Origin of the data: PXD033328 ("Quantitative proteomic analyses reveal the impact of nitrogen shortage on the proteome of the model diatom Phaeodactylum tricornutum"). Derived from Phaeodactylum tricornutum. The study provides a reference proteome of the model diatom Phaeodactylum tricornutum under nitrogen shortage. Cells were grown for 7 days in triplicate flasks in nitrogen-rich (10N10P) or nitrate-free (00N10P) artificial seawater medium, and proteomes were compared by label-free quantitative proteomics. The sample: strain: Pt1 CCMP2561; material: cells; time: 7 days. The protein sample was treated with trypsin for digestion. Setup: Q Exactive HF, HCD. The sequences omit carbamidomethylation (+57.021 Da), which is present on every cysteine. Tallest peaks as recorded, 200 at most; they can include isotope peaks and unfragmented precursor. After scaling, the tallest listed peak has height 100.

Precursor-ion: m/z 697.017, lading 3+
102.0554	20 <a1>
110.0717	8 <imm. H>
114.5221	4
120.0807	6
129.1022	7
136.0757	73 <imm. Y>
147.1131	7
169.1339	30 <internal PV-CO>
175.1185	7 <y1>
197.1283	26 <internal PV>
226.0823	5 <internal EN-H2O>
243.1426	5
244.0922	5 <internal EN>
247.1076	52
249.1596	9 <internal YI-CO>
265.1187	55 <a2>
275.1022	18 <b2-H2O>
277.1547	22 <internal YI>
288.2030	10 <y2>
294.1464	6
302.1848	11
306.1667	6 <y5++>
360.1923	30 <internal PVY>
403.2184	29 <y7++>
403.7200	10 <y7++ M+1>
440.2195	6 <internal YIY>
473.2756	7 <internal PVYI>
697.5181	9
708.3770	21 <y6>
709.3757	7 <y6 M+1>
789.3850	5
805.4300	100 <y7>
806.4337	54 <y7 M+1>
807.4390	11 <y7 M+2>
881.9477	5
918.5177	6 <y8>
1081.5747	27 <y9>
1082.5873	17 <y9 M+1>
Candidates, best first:
#1 EYENPVYIYLPPHGELR - 90%
Modified residues: none
Molecular formula: C98H141N23O28
Bond coverage: 7 of 16
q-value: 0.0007
Species: Phaeodactylum tricornutum